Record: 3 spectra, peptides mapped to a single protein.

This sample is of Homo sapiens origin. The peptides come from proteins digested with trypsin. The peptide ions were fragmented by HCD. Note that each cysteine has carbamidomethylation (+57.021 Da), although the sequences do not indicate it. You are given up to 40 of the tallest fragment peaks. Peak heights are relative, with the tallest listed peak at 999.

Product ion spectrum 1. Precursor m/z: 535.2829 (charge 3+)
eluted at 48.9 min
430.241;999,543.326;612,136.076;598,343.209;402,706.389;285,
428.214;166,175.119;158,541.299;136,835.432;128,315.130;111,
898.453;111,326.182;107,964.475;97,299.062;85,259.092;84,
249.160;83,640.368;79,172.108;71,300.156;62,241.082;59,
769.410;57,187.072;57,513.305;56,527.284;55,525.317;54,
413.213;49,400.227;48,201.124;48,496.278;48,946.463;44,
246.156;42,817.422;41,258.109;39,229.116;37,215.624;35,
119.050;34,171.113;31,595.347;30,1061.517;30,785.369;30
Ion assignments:
175.119 y(1) +R
246.156 y(2) +A
343.209 y(3) +P
172.108 y(3)^2+
430.241 y(4) +S
215.624 y(4)^2+
543.326 y(5) +L
706.389 y(6) +Y
835.432 y(7) +E
964.475 y(8) +E
171.113 b(2) +LG
300.156 b(3) +E
428.214 b(4) +Q
541.299 b(5) +L
640.368 b(6) +V
769.410 b(7) +E
898.453 b(8) +E
1061.517 b(9) +Y
326.182 y(3)-NH3
413.213 y(4)-NH3
525.317 y(5)-H2O
817.422 y(7)-H2O
946.463 y(8)-H2O
513.305 a(5)
187.072 internal GE
201.124 internal LS
229.116 internal VE
241.082 internal EE-H2O
258.109 internal EQ
259.092 internal EE
315.130 internal GEQ
136.076 imm Y
Rank 1: LGEQLVEEYLSPAR
Reliability: 99%
Runners-up: -

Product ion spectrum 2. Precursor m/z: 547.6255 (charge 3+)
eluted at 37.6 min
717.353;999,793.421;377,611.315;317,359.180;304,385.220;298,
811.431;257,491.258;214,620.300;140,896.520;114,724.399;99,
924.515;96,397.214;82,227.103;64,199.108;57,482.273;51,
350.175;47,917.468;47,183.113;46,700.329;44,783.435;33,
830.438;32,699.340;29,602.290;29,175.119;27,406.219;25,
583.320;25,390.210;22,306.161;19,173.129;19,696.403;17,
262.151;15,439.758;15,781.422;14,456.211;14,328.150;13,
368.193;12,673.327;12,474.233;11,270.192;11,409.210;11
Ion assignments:
175.119 y(1) +R
262.151 y(2) +S
390.210 y(3) +Q
491.258 y(4) +T
620.300 y(5) +E
717.353 y(6) +P
359.180 y(6)^2+
830.438 y(7) +L
917.468 y(8) +S
270.192 b(2) +RL
385.220 b(3) +D
482.273 b(4) +P
611.315 b(5) +E
306.161 b(5)^2+
724.399 b(6) +L
811.431 b(7) +S
406.219 b(7)^2+
924.515 b(8) +L
474.233 y(4)-NH3
602.290 y(5)-H2O
699.340 y(6)-H2O
700.329 y(6)-NH3
350.175 y(6)-H2O^2+
368.193 b(3)-NH3
793.421 b(7)-H2O
397.214 b(7)-H2O^2+
583.320 a(5)
696.403 a(6)
783.435 a(7)
896.520 a(8)
199.108 internal PE-CO
227.103 internal PE
328.150 internal PET
456.211 internal PETQ
Rank 1: RLDPELSLPETQSR
Reliability: 99%
Runners-up: -

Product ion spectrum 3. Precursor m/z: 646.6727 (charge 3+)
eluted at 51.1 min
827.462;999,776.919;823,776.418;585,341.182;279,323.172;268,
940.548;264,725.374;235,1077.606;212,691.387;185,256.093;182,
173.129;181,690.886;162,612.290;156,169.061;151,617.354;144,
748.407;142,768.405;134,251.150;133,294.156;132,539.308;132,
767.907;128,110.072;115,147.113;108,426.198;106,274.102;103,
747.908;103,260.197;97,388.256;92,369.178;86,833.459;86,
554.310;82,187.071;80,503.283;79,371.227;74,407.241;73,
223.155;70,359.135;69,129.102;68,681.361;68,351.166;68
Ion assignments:
147.113 y(1) +K
260.197 y(2) +L
388.256 y(3) +Q
503.283 y(4) +D
827.462 y(7) +PNL
940.548 y(8) +L
1077.606 y(9) +H
539.308 y(9)^2+
617.354 y(11)^2+ +GV
690.886 y(12)^2+ +F
747.908 y(13)^2+ +N
776.418 y(14)^2+ +G
187.071 b(2) +EG
274.102 b(3) +S
129.102 y(1)-H2O
371.227 y(3)-NH3
767.907 y(14)-NH3^2+
169.061 b(2)-H2O
256.093 b(3)-H2O
369.178 b(4)-H2O
426.198 b(5)-H2O
223.155 internal HL-CO
251.150 internal HL
294.156 internal GVH
407.241 internal GVHL
681.361 internal PNLDQL
110.072 imm H
691.387 y(12)^2+ M+1
748.407 y(13)^2+ M+1
768.405 y(14)-NH3^2+ M+1
776.919 y(14)^2+ M+1
Rank 1: EGSLGNFGVHLPNLDQLK
Reliability: 99%
Runners-up: -

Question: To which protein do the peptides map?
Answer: Leucine-rich repeat-containing protein 56 (LRRC56, Q8IYG6).

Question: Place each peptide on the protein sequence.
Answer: LGEQLVEEYLSPAR (45-58), EGSLGNFGVHLPNLDQLK (82-99), RLDPELSLPETQSR (275-288).

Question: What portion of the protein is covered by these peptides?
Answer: The protein has 542 residues and they cover 46 of them (8%).